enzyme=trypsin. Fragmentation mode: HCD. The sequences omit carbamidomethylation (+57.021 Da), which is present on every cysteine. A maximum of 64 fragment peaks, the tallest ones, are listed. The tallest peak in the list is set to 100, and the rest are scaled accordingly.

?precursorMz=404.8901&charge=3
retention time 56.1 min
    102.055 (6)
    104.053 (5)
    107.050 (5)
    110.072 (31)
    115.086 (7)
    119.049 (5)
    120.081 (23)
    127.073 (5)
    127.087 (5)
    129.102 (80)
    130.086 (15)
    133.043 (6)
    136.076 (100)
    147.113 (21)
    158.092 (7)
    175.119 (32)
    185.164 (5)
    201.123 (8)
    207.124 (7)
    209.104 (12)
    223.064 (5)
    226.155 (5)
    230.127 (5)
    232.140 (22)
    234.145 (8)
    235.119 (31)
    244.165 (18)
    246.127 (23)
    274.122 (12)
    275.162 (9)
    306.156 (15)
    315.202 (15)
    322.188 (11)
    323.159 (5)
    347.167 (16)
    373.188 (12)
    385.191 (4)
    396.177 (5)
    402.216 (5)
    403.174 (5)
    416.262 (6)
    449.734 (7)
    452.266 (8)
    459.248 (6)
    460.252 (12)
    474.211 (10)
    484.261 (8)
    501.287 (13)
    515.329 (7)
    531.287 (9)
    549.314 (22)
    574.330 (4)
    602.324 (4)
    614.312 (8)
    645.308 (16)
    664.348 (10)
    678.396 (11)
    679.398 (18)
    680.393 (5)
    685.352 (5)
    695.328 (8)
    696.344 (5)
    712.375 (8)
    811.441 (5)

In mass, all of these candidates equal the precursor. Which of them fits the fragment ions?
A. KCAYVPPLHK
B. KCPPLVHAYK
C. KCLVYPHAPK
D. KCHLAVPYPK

Option C.

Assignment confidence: almost certain, 99%
Assigned peaks:
136.076  immonium Y
129.102  y1-H2O
110.072  immonium H
549.314  y5
147.113  y1
244.165  y2
306.156  internal PHA
130.086  y1-NH3
315.202  y3
501.287  b4
373.188  internal CLV
664.348  b5
275.162  y5++
712.375  y6
452.266  y4
484.261  b4-NH3
449.734  b7++
133.043  immonium C(cam)
226.155  y2-H2O
402.216  b3
811.441  y7
385.191  b3-NH3